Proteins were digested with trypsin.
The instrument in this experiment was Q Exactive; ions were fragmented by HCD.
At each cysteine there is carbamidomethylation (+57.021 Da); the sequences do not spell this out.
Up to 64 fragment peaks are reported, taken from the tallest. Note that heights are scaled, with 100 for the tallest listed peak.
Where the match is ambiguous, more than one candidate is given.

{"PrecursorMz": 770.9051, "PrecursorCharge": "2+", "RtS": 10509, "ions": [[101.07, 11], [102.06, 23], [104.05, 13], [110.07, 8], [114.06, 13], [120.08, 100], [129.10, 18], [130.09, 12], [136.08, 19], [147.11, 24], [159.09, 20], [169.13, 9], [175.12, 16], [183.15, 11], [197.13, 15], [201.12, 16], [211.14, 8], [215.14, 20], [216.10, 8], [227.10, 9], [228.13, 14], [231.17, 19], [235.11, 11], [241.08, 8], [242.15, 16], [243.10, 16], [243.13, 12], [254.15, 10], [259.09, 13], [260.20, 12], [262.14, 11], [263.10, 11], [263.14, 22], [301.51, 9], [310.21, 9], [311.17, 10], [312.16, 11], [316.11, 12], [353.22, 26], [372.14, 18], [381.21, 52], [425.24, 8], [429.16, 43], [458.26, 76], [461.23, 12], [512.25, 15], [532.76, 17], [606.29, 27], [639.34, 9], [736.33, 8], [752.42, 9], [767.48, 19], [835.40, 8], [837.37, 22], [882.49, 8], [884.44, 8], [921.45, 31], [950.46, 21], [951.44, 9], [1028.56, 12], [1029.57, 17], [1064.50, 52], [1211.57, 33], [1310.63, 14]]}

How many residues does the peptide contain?
14 amino acid residues.

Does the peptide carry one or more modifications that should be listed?
Yes, list cyclisation to pyroglutamate on the N-terminus.

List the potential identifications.
[Gln->pyro-Glu]-QGIVMFDPVIPVDK
Certainty: 99%

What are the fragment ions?
- 101.07: imm Q
- 104.05: imm M
- 120.08: imm F
- 129.10: y1-H2O
- 130.09: y1-NH3
- 147.11: y1
- 254.15: a3
- 262.14: y2
- 310.21: internal PVI
- 312.16: internal DPV
- 353.22: a4
- 381.21: b4
- 425.24: internal DPVI
- 458.26: y4
- 512.25: b5
- 767.48: y7
- 882.49: y8
- 1029.57: y9

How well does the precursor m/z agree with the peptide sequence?
m/z calculated: 770.9076. Resulting error: -3.3 ppm.

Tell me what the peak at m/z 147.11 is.
The signal at m/z 147.11 corresponds to y1, namely the last residue (K), charge 1+.

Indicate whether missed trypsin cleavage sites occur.
None.

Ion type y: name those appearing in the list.
y1, y2, y4, y7, y8 and y9.